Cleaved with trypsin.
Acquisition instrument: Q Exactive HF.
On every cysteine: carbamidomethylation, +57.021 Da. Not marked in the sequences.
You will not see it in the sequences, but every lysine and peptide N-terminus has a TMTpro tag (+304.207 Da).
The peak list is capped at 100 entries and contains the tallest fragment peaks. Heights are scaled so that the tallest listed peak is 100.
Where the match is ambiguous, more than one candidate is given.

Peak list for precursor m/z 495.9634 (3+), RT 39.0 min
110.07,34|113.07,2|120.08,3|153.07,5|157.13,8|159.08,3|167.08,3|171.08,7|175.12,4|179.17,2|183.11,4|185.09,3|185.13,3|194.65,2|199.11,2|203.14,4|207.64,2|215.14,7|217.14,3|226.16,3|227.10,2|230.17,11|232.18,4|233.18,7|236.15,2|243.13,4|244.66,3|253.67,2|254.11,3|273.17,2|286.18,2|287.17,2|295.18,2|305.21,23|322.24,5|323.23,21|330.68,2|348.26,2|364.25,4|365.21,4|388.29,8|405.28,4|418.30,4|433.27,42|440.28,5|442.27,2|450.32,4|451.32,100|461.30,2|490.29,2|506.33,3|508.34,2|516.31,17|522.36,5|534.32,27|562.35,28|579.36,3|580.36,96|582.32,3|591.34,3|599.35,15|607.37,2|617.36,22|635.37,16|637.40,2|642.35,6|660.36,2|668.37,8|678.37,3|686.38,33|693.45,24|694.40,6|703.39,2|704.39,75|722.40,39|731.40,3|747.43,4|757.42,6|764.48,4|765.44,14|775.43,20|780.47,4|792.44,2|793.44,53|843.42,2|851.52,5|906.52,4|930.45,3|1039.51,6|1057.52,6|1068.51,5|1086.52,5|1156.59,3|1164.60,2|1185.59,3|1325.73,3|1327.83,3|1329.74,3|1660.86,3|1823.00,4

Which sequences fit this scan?
QTTSALEK
Probability: 99%
Alternatives: none found

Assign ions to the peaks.
* 451.32 = y1
* 580.36 = y2
* 704.39 = b4-18
* 793.44 = b5
* 433.27 = b1
* 722.40 = b4
* 562.35 = y2-18
* 534.32 = b2
* 693.45 = y3
* 305.21 = cleaved tag
* 617.36 = b3-18
* 775.43 = b5-18
* 516.31 = b2-18
* 635.37 = b3
* 765.44 = a5
* 157.13 = internal AL-28
* 215.14 = internal LE-28
* 694.40 = a4
* 851.52 = y5
* 764.48 = y4
* 906.52 = b6
* 243.13 = internal LE
* 405.28 = a1
* 159.08 = internal SA
* 506.33 = a2
* 185.13 = internal AL
* 226.16 = y1^2
* 607.37 = a3